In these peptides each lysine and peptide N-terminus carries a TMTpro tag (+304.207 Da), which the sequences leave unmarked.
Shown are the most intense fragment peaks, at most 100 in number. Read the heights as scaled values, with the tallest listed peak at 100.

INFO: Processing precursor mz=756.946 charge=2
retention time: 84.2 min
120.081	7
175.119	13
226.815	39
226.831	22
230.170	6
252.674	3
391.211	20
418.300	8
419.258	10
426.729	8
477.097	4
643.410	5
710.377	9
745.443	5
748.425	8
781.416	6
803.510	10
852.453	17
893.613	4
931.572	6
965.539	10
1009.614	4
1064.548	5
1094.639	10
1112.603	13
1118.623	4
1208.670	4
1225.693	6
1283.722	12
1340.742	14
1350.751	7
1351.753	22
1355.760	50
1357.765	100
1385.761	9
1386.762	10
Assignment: NYQAALFILR
Confidence: almost certain, 99%
Chemical formula: C65[13C]7H114N16[15N]2O17 | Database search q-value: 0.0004
Annotation: 120.081 imm. F | 175.119 y1 | 419.258 b1 | 710.377 b3 | 748.425 precursor-NH3²⁺ | 781.416 b4 | 803.510 y7 | 852.453 b5 | 931.572 y8 | 965.539 b6 | 1094.639 y9 | 1112.603 b7 | 1208.670 b8-NH3 | 1225.693 b8

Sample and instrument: The proteins were cleaved with trypsin. For these measurements the instrument was Orbitrap Fusion Lumos.